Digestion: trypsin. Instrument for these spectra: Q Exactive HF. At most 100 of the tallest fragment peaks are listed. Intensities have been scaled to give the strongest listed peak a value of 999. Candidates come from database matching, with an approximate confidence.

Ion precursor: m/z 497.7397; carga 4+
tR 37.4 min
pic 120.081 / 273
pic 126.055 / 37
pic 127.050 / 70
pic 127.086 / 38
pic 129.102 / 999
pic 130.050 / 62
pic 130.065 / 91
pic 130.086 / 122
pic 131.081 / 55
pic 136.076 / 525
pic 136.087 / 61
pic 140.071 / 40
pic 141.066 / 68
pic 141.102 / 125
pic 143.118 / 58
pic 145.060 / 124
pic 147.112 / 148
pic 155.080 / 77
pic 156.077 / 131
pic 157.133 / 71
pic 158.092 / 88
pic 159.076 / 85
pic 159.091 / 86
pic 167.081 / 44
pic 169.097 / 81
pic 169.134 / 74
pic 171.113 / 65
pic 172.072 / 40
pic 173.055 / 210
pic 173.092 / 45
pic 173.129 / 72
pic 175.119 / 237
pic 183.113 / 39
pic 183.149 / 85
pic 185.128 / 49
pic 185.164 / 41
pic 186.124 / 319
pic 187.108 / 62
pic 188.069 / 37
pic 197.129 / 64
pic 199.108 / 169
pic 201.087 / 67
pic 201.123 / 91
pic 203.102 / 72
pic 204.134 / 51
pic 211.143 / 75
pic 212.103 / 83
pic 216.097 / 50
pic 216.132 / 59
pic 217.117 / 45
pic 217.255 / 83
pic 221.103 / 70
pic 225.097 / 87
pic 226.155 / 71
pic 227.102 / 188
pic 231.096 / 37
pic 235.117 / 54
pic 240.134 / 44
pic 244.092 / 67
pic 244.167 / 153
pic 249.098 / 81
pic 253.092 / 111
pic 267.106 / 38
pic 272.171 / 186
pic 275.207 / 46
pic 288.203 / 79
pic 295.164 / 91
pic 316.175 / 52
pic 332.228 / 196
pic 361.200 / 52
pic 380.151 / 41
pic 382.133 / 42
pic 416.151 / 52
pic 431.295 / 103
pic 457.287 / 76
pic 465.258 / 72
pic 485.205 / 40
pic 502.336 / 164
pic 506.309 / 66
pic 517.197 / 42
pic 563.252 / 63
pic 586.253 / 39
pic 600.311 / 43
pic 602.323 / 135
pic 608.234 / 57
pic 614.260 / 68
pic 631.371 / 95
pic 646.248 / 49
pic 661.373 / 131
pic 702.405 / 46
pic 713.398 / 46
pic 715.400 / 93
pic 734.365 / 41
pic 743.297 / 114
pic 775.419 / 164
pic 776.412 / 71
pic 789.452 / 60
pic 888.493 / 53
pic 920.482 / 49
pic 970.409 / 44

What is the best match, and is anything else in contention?
#1 VPTYDHEPEMSAEAVGKK [99%]

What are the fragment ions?
y1 +K 147.112
y2 +K 275.207
y3 +G 332.228
y4 +V 431.295
y5 +A 502.336
y6 +E 631.371
y7 +A 702.405
y8 +S 789.452
y9 +M 920.482
b2 +VP 197.129
y1-H2O 129.102
y1-NH3 130.086
a2 169.134
immonium Y 136.076

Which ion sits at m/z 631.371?
What appears at m/z 631.371 is y6, namely the last 6 residues (EAVGKK), charge 1+.

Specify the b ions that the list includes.
b2.